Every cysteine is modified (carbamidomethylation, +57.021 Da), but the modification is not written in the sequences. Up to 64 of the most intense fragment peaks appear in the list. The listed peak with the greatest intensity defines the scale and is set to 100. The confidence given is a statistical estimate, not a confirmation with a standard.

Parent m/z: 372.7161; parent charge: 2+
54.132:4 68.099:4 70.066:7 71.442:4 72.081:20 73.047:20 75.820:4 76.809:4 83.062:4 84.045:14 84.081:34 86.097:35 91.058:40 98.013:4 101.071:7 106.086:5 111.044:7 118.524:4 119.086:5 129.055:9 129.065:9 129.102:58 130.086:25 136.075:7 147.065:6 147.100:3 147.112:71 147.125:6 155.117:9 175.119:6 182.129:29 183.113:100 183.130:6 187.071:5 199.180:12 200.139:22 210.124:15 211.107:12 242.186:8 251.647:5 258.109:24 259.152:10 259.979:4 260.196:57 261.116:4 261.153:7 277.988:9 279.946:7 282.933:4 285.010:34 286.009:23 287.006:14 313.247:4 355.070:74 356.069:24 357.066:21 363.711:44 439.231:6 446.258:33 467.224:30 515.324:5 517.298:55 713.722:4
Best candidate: QVAGELK
Match confidence: 0.98
Modifications: none
Mass error: -0.1 ppm
Cleavages seen: 4 of 6
Source protein: Alanine--tRNA ligase (alaS, A0ABN3ZBS1)
Species: Bacillus atrophaeus
Precursor neutral mass: 743.418 Da
Order taken from the database: Q1-V2, G4-E5
Labelled peaks: 72.081 -> imm V, 84.045 -> imm E-H2O, 84.081 -> imm K-NH3, 86.097 -> imm L/I, 101.071 -> a1, 129.102 -> y1-H2O, 130.086 -> y1-NH3, 147.112 -> y1, 200.139 -> a2, 210.124 -> b2-H2O, 211.107 -> b2-NH3, 242.186 -> y2-H2O, 258.109 -> AGE internal, 259.152 -> y5^2+, 260.196 -> y2, 363.711 -> p-H2O^2+, 446.258 -> y4, 467.224 -> b5-H2O, 517.298 -> y5

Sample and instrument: Origin (species): Bacillus atrophaeus ATCC 9372. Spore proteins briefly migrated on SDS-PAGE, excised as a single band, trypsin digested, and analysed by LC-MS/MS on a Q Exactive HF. Digestion was done with trypsin. These spectra were measured on Q Exactive HF.